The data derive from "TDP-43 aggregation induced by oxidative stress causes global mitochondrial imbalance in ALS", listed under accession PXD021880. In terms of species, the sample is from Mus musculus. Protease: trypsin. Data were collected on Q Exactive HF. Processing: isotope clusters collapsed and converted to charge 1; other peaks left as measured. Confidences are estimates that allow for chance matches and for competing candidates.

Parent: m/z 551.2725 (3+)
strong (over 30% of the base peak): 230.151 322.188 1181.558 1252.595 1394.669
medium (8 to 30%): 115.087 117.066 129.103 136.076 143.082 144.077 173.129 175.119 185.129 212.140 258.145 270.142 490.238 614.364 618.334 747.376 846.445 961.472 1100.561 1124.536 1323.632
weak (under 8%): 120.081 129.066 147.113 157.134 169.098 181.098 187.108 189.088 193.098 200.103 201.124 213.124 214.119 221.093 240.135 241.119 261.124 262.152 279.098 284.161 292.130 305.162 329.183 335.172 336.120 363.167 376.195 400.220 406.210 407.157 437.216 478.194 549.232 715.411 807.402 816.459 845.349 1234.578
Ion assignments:
- 115.087: int(AA-28)
- 117.066: a1
- 129.066: int(AG)
- 136.076: Imm-Y
- 143.082: int(AA)
- 157.134: int(LA-28)
- 175.119: y1
- 185.129: int(LA)
- 193.098: int(GY-28)
- 200.103: int(AAG)
- 214.119: int(AAA)
- 221.093: int(GY)
- 230.151: a2
- 240.135: b2-18
- 258.145: b2
- 262.152: y2
- 279.098: int(YD)
- 292.130: int(AGY)
- 329.183: b3
- 336.120: int(GYD)
- 363.167: int(AAGY)
- 376.195: y3
- 400.220: b4
- 407.157: int(AGYD)
- 490.238: y4
- 618.334: y5
- 747.376: y6
- 846.445: y7
- 961.472: y8
- 1124.536: y9
- 1181.558: y10
- 1234.578: y11-18
- 1252.595: y11
- 1323.632: y12
- 1394.669: y13
Top candidate: [Carbamidomethyl]-SLAAAGYDVEKNNSR
Assignment confidence: 70%
Other possibilities: none of these [30%]
Precursor neutral mass: 1650.796 Da